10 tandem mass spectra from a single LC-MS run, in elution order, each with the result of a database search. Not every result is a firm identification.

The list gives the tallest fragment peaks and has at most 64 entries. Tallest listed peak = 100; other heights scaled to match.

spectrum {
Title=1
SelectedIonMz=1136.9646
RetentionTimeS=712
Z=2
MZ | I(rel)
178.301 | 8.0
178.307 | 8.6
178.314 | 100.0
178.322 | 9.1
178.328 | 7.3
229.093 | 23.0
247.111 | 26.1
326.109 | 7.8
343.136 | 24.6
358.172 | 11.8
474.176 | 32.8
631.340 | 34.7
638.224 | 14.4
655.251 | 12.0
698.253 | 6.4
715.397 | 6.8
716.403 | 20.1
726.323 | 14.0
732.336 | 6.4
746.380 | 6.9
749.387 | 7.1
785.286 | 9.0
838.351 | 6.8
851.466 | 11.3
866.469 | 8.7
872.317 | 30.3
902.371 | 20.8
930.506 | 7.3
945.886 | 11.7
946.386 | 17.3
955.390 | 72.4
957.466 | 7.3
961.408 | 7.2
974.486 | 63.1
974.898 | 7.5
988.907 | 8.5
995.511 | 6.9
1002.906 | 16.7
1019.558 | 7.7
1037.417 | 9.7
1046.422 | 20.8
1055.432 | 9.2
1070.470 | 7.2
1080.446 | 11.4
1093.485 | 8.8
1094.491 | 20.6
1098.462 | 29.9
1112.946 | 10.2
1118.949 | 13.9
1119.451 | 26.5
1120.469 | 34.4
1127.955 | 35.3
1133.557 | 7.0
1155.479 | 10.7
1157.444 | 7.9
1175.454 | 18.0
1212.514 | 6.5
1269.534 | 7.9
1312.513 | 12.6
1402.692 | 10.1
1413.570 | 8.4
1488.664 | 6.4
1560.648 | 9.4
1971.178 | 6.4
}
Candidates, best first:
1) GGGSGSRGGSGGSHGGGSGFGGESGGSY: fairly confident, 90%
PTMs: none | Bond coverage: 11 of 27 | Measured neutral mass: 2271.915 Da
Peaks accounted for: b23++ = 902.371; b24++ = 945.886; b24++ iso1 = 946.386; b13+ = 961.408; b26++ = 1002.906; b27-H2O++ = 1037.417; b27++ = 1046.422; a14+ = 1070.470; b14-H2O+ = 1080.446; b14+ = 1098.462; p-H2O++ = 1127.955; b15+ = 1155.479; y14-H2O+ = 1157.444; y14+ = 1175.454; b16+ = 1212.514; b17+ = 1269.534; y15+ = 1312.513; b19+ = 1413.570; b20+ = 1560.648

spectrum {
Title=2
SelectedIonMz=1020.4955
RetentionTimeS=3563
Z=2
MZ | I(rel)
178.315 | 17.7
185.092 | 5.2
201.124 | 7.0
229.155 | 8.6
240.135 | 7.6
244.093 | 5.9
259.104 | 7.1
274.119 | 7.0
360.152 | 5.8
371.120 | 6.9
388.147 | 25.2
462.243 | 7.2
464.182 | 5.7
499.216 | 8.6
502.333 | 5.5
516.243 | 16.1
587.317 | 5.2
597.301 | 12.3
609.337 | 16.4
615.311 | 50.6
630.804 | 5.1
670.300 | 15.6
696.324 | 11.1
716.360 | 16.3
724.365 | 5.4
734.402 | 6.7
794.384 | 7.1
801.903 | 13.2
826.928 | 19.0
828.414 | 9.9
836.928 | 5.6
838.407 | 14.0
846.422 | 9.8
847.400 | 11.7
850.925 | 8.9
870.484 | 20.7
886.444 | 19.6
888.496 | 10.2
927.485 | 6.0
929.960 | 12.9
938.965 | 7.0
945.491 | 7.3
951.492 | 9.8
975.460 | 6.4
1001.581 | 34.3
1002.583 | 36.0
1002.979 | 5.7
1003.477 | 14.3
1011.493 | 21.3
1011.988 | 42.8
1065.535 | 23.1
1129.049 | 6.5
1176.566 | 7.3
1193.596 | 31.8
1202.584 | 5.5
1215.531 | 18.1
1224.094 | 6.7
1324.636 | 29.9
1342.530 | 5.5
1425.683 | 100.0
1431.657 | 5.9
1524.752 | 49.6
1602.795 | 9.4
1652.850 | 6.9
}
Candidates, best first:
1) SGNEKVTMQNLNDRLASY: confident, 99%
PTMs: none | Bond coverage: 15 of 17 | Measured neutral mass: 2038.976 Da
Peaks accounted for: internal-VT = 201.124; internal-NE = 244.093; b3+ = 259.104; a4+ = 360.152; b4-NH3+ = 371.120; b4+ = 388.147; b5-NH3+ = 499.216; b5+ = 516.243; a6+ = 587.317; y10++ = 597.301; y5+ = 609.337; b6+ = 615.311; b7+ = 716.360; y6+ = 724.365; b14++ = 794.384; y14++ = 826.928; y7+ = 838.407; b8+ = 847.400; b15++ = 850.925; b16++ = 886.444; b17++ = 929.960; y8+ = 951.492; b9+ = 975.460; p-H2O++ = 1011.493; p-NH3++ = 1011.988; y9+ = 1065.535; y10-NH3+ = 1176.566; y10+ = 1193.596; b11+ = 1202.584; y11+ = 1324.636; y12+ = 1425.683; b13+ = 1431.657; y13+ = 1524.752; y14+ = 1652.850

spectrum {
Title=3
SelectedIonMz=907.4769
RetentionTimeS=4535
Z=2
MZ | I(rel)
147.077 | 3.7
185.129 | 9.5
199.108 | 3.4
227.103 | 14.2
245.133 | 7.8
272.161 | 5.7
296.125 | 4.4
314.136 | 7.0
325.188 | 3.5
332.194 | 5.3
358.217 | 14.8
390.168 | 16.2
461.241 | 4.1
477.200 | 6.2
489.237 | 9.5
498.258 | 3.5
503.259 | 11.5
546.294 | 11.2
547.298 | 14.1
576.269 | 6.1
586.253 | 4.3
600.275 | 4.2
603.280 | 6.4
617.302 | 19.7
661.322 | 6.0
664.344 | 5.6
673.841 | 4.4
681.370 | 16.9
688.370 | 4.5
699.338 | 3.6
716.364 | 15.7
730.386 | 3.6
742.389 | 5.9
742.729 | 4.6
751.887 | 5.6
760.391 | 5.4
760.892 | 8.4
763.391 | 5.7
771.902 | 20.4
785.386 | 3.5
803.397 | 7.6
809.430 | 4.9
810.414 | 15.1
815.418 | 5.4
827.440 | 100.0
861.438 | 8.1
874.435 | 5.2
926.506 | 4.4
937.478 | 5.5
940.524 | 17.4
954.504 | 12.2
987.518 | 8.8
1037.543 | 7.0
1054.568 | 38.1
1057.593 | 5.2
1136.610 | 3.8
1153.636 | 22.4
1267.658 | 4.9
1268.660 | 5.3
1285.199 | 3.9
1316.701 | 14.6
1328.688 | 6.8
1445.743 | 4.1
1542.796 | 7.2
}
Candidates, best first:
1) LASPEYVNLPINGNGKQ: confident, 99%
PTMs: none | Bond coverage: 13 of 16 | Measured neutral mass: 1812.939 Da
Peaks accounted for: y1+ = 147.077; b2+ = 185.129; internal-PE-CO = 199.108; internal-PE = 227.103; b3+ = 272.161; internal-SPE-H2O = 296.125; internal-SPE = 314.136; internal-NLP = 325.188; y3+ = 332.194; internal-PEY = 390.168; internal-SPEY = 477.200; internal-PEYV = 489.237; b5+ = 498.258; y5+ = 503.259; y6-NH3+ = 600.275; internal-PEYVN = 603.280; y6+ = 617.302; b6+ = 661.322; internal-PEYVNL = 716.364; y7+ = 730.386; b7+ = 760.391; y14-NH3++ = 763.391; y14++ = 771.902; y8-NH3+ = 810.414; y15++ = 815.418; y8+ = 827.440; b8+ = 874.435; y9+ = 940.524; b9+ = 987.518; y10-NH3+ = 1037.543; y10+ = 1054.568; y11-NH3+ = 1136.610; y11+ = 1153.636; y12+ = 1316.701; y13+ = 1445.743; y14+ = 1542.796

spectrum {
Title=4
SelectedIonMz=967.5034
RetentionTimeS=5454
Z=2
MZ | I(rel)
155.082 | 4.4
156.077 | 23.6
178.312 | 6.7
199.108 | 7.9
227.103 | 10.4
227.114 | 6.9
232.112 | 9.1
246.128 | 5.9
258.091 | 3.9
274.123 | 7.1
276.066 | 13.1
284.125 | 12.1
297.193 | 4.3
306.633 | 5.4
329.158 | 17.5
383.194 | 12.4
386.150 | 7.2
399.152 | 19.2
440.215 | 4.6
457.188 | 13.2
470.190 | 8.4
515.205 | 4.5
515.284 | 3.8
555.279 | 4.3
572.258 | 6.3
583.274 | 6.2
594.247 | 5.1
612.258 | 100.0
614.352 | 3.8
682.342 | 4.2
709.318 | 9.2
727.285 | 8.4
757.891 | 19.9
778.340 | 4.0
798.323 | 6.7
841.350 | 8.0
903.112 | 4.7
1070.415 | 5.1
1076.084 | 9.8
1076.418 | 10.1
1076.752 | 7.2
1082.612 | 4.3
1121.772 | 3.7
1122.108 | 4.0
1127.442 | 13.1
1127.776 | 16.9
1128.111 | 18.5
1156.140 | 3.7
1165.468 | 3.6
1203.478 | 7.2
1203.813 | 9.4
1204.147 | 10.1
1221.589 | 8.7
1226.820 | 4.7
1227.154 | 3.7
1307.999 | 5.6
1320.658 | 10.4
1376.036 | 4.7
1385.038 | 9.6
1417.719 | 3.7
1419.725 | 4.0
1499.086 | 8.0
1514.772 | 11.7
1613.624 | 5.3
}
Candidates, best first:
1) VVTSQVVNTANEAREVAF: tentative, 60%
Measured neutral mass: 1932.992 Da
Peaks accounted for: b5+ = 515.284; b6+ = 614.352; y11+ = 1221.589; y12+ = 1320.658; y13+ = 1419.725

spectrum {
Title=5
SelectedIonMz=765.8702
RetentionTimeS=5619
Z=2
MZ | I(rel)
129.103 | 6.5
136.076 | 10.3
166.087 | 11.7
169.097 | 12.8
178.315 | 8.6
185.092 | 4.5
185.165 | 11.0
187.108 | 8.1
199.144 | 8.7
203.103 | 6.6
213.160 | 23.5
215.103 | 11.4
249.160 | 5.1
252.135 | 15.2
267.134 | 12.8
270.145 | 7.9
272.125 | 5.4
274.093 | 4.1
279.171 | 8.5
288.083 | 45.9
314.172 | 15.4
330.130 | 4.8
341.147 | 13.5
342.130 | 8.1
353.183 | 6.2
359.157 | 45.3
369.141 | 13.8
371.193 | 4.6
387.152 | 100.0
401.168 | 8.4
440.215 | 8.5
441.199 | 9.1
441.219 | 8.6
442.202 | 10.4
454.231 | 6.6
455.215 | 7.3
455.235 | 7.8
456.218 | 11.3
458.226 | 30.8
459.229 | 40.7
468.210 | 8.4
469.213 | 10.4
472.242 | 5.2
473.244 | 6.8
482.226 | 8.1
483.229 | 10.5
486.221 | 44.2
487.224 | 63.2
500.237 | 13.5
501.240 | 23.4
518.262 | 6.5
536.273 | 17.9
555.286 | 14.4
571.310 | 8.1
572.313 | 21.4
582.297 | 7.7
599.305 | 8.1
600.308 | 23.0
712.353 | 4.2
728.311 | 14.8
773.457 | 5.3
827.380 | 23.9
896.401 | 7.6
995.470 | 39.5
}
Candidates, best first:
1) VPADDLTDPAPATTF: fairly confident, 90%
PTMs: none | Bond coverage: 5 of 14 | Measured neutral mass: 1529.726 Da
Peaks accounted for: y1+ = 166.087; y2+ = 267.134; y5-H2O+ = 518.262; y5+ = 536.273; b7+ = 712.353; b8+ = 827.380; b10+ = 995.470

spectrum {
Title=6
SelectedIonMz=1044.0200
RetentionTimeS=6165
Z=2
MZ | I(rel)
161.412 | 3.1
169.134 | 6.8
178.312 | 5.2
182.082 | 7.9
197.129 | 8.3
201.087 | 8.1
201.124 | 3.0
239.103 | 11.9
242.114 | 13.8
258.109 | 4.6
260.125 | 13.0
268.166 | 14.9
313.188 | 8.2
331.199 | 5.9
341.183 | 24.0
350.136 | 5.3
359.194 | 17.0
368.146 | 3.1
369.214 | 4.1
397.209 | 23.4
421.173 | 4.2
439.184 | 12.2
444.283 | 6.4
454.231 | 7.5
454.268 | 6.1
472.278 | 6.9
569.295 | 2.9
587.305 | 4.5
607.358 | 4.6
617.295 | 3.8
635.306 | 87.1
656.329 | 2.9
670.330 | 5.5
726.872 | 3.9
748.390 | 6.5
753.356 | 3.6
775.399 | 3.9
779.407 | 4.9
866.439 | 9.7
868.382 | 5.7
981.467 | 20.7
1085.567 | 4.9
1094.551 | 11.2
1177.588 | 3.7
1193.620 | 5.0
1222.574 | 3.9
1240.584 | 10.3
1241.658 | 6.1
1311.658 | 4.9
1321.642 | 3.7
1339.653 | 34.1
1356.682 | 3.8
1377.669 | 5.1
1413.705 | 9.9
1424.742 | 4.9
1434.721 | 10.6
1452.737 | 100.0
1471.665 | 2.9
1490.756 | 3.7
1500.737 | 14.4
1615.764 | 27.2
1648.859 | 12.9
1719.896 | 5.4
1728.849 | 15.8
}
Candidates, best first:
1) TGTVIDSGDGVTHVIPVAEGY: confident, 99%
PTMs: none | Bond coverage: 16 of 20 | Measured neutral mass: 2086.025 Da
Peaks accounted for: internal-PV-CO = 169.134; y1+ = 182.082; internal-PV = 197.129; internal-AE = 201.087; internal-TV = 201.124; y2+ = 239.103; b3-H2O+ = 242.114; internal-AEG = 258.109; b3+ = 260.125; internal-PVA = 268.166; a4+ = 331.199; b4-H2O+ = 341.183; y3-H2O+ = 350.136; b4+ = 359.194; y3+ = 368.146; internal-PVAE = 397.209; y4-H2O+ = 421.173; y4+ = 439.184; a5+ = 444.283; internal-PVAEG = 454.231; b5-H2O+ = 454.268; b5+ = 472.278; b6-H2O+ = 569.295; b6+ = 587.305; y6-H2O+ = 617.295; y6+ = 635.306; b7-H2O+ = 656.329; b14++ = 670.330; b15++ = 726.872; y7+ = 748.390; b16++ = 775.399; y10+ = 1085.567; b13-H2O+ = 1222.574; b13+ = 1240.584; y12+ = 1241.658; a14+ = 1311.658; b14-H2O+ = 1321.642; b14+ = 1339.653; y13+ = 1356.682; y14+ = 1413.705; a15+ = 1424.742; b15-H2O+ = 1434.721; b15+ = 1452.737; y15+ = 1500.737; y16+ = 1615.764; b17+ = 1648.859; b18+ = 1719.896; y17+ = 1728.849

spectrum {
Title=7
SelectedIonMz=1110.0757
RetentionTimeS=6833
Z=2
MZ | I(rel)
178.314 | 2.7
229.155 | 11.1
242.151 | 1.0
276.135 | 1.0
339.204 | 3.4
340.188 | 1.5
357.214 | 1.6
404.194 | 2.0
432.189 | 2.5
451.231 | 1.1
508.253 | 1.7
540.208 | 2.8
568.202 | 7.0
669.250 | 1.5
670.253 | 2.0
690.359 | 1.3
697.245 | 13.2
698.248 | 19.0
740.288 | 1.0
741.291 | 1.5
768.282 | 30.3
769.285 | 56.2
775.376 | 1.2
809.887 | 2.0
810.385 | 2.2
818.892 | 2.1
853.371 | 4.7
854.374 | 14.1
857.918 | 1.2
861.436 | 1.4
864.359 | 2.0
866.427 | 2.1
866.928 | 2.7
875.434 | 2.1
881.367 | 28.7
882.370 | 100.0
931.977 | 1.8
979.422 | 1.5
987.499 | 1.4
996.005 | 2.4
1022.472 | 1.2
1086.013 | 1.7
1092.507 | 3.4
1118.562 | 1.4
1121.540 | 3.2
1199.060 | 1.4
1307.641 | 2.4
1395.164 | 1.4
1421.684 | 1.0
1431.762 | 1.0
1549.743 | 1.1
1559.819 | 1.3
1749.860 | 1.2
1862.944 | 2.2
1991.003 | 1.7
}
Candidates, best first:
1) GPGGYPGGIHEVSVNQSLLQPL: fairly confident, 90%
PTMs: none | Bond coverage: 10 of 21 | Measured neutral mass: 2218.137 Da
Peaks accounted for: y2+ = 229.155; y3-H2O+ = 339.204; y3-NH3+ = 340.188; y3+ = 357.214; a5+ = 404.194; b5+ = 432.189; b16++ = 775.376; b17-H2O++ = 809.887; b17-NH3++ = 810.385; b17++ = 818.892; b18-H2O++ = 866.427; b18-NH3++ = 866.928; b18++ = 875.434; b19++ = 931.977; b20-NH3++ = 987.499; b20++ = 996.005; b11+ = 1022.472; b12+ = 1121.540; b14+ = 1307.641; b15+ = 1421.684; b16+ = 1549.743; b18+ = 1749.860; b19+ = 1862.944; b20+ = 1991.003

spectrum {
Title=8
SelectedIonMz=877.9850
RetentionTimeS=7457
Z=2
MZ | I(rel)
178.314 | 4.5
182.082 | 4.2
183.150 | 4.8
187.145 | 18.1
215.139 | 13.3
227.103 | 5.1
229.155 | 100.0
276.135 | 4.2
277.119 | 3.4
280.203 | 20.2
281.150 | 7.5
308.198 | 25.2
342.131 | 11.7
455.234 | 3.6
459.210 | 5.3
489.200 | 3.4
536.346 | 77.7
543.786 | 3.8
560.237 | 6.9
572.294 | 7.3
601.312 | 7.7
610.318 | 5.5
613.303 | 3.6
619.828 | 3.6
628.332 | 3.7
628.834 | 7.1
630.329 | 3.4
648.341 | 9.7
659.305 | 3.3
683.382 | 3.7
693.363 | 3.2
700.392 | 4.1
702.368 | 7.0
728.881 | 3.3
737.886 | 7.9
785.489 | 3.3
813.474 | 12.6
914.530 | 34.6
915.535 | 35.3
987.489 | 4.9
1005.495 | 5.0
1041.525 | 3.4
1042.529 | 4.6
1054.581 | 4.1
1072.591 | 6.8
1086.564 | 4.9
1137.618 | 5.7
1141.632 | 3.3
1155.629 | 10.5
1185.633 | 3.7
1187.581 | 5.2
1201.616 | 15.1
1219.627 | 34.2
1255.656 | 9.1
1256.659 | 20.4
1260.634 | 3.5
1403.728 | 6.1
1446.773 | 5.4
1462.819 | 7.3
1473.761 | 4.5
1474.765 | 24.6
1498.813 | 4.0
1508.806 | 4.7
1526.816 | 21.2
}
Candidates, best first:
1) TLEDLKITGTM[Oxidation]PPLPL: confident, 99%
PTMs: oxidation on M11 | Bond coverage: 9 of 15 | Measured neutral mass: 1753.955 Da
Peaks accounted for: a2+ = 187.145; b2+ = 215.139; y2+ = 229.155; internal-PPL = 308.198; internal-M[Oxidation]PPL = 455.234; b4+ = 459.210; y5+ = 536.346; b5+ = 572.294; b11-H2O++ = 601.312; b11++ = 610.318; y6+ = 683.382; b6+ = 700.392; b7+ = 813.474; b8+ = 914.530; b8+ iso1 = 915.535; b10-H2O+ = 1054.581; b10+ = 1072.591; b11-CH4SO+ = 1155.629; b11-H2O+ = 1201.616; b11+ = 1219.627; b14-CH4SO+ = 1462.819; b14-H2O+ = 1508.806; b14+ = 1526.816

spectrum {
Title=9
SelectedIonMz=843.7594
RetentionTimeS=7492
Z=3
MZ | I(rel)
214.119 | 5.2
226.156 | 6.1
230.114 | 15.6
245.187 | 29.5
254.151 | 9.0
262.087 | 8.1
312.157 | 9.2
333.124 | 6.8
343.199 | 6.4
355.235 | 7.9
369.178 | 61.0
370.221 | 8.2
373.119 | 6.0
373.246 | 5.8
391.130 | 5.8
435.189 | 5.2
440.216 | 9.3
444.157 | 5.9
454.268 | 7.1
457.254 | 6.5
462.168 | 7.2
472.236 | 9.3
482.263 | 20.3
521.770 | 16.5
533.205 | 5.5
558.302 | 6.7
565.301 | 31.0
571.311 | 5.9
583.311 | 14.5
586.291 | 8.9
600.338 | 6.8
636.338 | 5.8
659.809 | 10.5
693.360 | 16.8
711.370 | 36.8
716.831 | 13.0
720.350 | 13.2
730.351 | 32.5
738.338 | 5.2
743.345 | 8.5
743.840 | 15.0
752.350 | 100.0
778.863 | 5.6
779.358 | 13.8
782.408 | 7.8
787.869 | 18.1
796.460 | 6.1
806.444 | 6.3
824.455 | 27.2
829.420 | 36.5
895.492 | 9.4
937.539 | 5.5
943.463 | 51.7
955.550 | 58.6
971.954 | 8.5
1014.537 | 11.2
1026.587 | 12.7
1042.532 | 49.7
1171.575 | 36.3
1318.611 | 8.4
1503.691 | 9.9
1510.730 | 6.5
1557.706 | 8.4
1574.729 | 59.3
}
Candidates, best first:
1) RNVSTGDVNVEM[Oxidation]NAAPGVDLTQLL: confident, 99%
PTMs: oxidation on M12 | Bond coverage: 15 of 23 | Measured neutral mass: 2528.256 Da
Peaks accounted for: internal-NV = 214.119; internal-TQ = 230.114; y2+ = 245.187; internal-PGV = 254.151; internal-M[Oxidation]N = 262.087; internal-M[Oxidation]NA = 333.124; internal-LTQ = 343.199; y3-H2O+ = 355.235; internal-PGVD = 369.178; b3+ = 370.221; internal-EM[Oxidation]N-H2O = 373.119; y3+ = 373.246; internal-EM[Oxidation]N = 391.130; b4+ = 457.254; internal-EM[Oxidation]NA = 462.168; b9++ = 472.236; internal-PGVDL = 482.263; b10++ = 521.770; b5+ = 558.302; internal-PGVDLT = 583.311; b11++ = 586.291; b12++ = 659.809; b13++ = 716.831; b7+ = 730.351; b14-H2O++ = 743.345; b14-NH3++ = 743.840; b14++ = 752.350; b15-H2O++ = 778.863; b15-NH3++ = 779.358; b15++ = 787.869; b8+ = 829.420; y9-H2O+ = 937.539; b9+ = 943.463; y9+ = 955.550; b19++ = 971.954; a10+ = 1014.537; y10+ = 1026.587; b10+ = 1042.532; b11+ = 1171.575; b12+ = 1318.611; b14+ = 1503.691; b15-CH4SO+ = 1510.730; b15-NH3+ = 1557.706; b15+ = 1574.729

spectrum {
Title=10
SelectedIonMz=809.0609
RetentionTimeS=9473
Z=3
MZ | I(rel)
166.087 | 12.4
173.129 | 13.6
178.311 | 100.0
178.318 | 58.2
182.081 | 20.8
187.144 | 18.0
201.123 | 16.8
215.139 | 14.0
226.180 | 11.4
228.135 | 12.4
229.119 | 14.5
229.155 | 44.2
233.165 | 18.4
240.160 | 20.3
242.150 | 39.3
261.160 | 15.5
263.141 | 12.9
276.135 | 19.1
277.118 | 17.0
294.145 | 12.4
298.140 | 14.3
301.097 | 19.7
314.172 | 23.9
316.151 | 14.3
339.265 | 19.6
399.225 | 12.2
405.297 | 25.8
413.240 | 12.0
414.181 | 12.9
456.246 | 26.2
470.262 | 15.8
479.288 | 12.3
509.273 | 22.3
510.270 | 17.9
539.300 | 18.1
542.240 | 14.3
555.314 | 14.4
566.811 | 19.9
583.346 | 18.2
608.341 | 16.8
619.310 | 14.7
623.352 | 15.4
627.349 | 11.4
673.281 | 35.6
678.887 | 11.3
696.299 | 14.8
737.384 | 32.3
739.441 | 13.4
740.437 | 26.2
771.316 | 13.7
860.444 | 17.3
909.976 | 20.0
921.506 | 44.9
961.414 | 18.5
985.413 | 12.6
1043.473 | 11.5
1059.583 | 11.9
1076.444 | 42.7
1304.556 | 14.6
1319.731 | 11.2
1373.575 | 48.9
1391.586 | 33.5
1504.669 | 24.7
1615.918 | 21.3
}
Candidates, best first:
1) SM[Oxidation]DNNRNLDLDSIIAEVKAQY: fairly confident, 90%
PTMs: oxidation on M2 | Bond coverage: 9 of 20 | Measured neutral mass: 2424.161 Da
Peaks accounted for: y1+ = 182.081; internal-LDS-H2O = 298.140; internal-IAE = 314.172; internal-LDS = 316.151; internal-IAEV = 413.240; internal-NLDL = 456.246; y4+ = 509.273; y5+ = 608.341; b12++ = 696.299; y6+ = 737.384; y8+ = 921.506; b8+ = 961.414; b9+ = 1076.444; b11+ = 1304.556; b12-H2O+ = 1373.575; b12+ = 1391.586; b13+ = 1504.669

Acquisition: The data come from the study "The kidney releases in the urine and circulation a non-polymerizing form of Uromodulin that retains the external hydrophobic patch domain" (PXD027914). The material is from Homo sapiens. Recorded for this sample: method: Orbitrap Fusion Lumos, chymotrypsin digest, EThcD. Proteolysis: chymotrypsin. Fragmentation | HCD.